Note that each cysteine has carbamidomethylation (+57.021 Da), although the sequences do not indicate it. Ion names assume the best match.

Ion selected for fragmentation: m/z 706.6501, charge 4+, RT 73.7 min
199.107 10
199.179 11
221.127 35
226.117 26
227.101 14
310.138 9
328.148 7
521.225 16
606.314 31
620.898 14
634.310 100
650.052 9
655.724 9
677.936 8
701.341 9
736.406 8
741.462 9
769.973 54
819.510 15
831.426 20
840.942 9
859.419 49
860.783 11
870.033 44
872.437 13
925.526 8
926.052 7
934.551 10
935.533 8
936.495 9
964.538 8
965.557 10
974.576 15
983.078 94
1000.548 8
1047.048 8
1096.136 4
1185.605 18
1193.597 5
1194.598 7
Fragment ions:
199.11,internal PE-CO
226.12,internal PQ
227.10,internal PE
310.14,internal PET-H2O
328.15,internal PET
521.23,b4
606.31,a5
620.90,y11²⁺
634.31,b5
655.72,y18³⁺
741.46,y13²⁺
769.97,y14²⁺
819.51,y15²⁺
831.43,a7
859.42,b7
870.03,y16²⁺
934.55,y17²⁺
983.08,y18²⁺
1047.05,b19-NH3²⁺
Proposed peptide: RFCGLPQPETVGQLGTVLRNLKLAR (prob. 90%)
Mods: only the fixed ones
Theoretical neutral mass: 2822.5701 Da
Protein's organism: Homo sapiens

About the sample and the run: The sample analysed here came from Homo sapiens. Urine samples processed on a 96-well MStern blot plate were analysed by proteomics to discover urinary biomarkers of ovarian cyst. Conditions of this sample: material: urine; method: MStern blot, Q Exactive, 75 min gradient, DDA. The protease used was trypsin. The experiment used HCD for fragmentation.